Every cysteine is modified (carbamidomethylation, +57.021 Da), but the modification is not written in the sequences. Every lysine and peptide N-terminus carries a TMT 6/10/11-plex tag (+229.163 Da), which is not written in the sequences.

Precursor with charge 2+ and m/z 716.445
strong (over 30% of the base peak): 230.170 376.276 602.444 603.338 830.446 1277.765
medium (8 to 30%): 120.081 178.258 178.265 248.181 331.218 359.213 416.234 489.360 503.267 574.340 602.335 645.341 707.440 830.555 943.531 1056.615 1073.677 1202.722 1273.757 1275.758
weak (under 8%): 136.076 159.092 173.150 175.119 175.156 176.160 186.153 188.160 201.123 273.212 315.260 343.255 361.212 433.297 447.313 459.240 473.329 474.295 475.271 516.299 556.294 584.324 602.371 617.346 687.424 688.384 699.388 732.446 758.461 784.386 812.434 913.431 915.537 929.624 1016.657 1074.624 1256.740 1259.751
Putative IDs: {"EGSVLDILK": 0.99}
Mods: only the fixed ones; Theoretical neutral mass: 1430.8750 Da; Share of listed intensity explained: 63%; Backbone bonds with an ion: 7 of 8; Residues the ladder does not order: L5-D6
Interpreted peaks:
- 830.446: b_6+
- 230.170: intact tag
- 376.276: y_1+
- 602.444: y_3+
- 943.531: b_7+
- 602.335: b_4+
- 489.360: y_2+
- 503.267: b_3+
- 359.213: b_1+
- 1056.615: b_8+
- 1073.677: y_8+
- 830.555: y_5+
- 574.340: a_4+
- 331.218: a_1+
- 707.440: p-H2O++
- 416.234: b_2+
- 475.271: a_3+
- 929.624: y_6+
- 1016.657: y_7+
- 915.537: a_7+
- 584.324: b_4-H2O+
- 812.434: b_6-H2O+

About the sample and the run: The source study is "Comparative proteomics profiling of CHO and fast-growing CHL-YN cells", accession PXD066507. The sample originates from Cricetulus griseus. The study compares the proteomes of antibody-producing Chinese hamster lung (CHL-YN) cells, antibody-producing CHO-K1 cells and Chinese hamster lung tissue. The aim is to find which features of the fast-growing CHL-YN host come from the tissue and which are unique to the cell line. Biological triplicates of each group were TMT10plex-labelled, pooled and fractionated into 24 fractions, so each run holds all groups. Experimental condition: tmt channels: CHO-K1-IgG cells, CHL-YN-IgG cells, lung tissue (triplicates); fraction: 12. Proteolysis: trypsin. How were the spectra acquired? On Orbitrap Fusion Lumos, using HCD.